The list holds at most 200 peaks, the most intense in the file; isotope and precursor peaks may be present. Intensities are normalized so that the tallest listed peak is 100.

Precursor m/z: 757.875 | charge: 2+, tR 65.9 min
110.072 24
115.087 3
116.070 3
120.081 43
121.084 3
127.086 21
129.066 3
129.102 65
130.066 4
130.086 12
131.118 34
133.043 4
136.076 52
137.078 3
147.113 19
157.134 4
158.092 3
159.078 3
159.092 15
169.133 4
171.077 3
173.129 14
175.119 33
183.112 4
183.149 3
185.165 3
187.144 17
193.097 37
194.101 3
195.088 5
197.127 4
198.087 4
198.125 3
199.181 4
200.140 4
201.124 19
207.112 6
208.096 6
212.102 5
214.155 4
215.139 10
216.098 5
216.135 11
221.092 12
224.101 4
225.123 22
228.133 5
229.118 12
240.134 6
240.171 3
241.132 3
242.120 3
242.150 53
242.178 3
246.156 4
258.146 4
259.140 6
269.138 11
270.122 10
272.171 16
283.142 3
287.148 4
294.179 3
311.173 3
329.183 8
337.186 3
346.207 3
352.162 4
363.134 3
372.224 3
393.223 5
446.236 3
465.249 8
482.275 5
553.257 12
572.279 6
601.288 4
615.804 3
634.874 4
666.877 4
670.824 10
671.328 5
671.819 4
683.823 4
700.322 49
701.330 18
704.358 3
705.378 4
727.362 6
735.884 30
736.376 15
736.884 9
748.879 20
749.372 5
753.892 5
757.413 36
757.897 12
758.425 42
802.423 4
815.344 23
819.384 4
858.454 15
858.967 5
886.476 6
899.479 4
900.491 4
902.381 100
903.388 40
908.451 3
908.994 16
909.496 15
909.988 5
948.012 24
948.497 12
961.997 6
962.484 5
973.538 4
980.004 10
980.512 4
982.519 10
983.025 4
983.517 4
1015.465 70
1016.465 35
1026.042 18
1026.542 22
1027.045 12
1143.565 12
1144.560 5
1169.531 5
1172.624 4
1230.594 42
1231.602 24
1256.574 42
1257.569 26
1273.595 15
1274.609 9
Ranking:
1) LQSK[Carbamyl]ISDFC[Carbamidomethyl]FAR | 90%
Modified residues: carbamylation on K4 and carbamidomethylation on C9; Calculated mass: 1513.7347 Da; Intensity explained: 38%; Cleavages seen: 10 of 11; Protein: Uncharacterized protein (DPMN_056791, A0A9D4CV33); Position in protein: 18-29; Species: Dreissena polymorpha; Order not shown by the fragments: L1-Q2
Matched peaks:
902.381: y7
1015.465: y8
242.150: b2
700.322: y5
120.081: imm(F)
1256.574: y10-NH3
903.388: y7 iso1
1016.465: y8 iso1
175.119: y1
1257.569: y10-NH3 iso1
815.344: y6
225.123: b2-NH3
701.330: y5 iso1
1273.595: y10
553.257: y4
670.824: b11^2
1274.609: y10 iso1
329.183: b3
1169.531: y9-NH3
671.328: b11^2 iso1
482.275: b4-H2O
393.223: y3
962.484: b8
133.043: imm(C(cam))
246.156: y2
214.155: a2
158.092: y1-NH3
372.224: internal SK[Carbamyl]I
311.173: b3-H2O
121.084: imm(F) iso1

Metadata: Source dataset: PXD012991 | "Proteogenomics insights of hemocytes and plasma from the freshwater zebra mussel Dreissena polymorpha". Taxon: Dreissena polymorpha. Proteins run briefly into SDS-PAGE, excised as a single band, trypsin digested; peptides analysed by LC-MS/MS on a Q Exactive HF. Digestion of the proteins employed trypsin.